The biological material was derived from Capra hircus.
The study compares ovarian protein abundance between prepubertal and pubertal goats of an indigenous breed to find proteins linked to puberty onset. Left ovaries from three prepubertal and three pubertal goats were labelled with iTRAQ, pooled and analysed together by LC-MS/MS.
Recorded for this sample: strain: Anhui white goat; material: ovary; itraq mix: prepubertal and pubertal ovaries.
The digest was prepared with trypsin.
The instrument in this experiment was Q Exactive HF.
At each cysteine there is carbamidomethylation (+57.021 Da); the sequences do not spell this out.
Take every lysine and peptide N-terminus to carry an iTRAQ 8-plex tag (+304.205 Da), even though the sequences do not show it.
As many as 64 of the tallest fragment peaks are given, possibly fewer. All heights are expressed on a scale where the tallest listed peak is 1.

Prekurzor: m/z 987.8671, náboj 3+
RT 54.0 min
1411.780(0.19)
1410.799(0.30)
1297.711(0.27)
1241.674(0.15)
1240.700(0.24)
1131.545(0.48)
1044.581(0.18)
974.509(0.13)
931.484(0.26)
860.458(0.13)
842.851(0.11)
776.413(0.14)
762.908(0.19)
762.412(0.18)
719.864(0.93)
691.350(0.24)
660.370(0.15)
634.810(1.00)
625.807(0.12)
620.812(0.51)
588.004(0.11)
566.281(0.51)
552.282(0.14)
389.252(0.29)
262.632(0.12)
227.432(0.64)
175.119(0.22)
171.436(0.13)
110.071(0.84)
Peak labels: y1 +R at 175.119; y3 +TI at 389.252; y6 +VGD at 660.370; y8 +AE at 860.458; y9 +A at 931.484; y10 +I at 1044.581; y12 +PV at 1240.700; y13 +G at 1297.711; y14 +L at 1410.799; b7 at 1131.545; b7++ at 566.281; b8++ +H at 634.810; b9++ +L at 691.350; b10++ +G at 719.864; b11++ +I at 776.413; b8-H2O++ at 625.807; imm(H) at 110.071
Rank 1: ERGPEEEHLGILGPVIAAEVGDTIR
Confidence: firm, 99%
Elemental formula: C122[13C]7H213N36[15N]O42
Theoretical neutral mass: 2960.5874 Da
Precursor error: -2.7 ppm
Backbone bonds with an ion: 13 of 24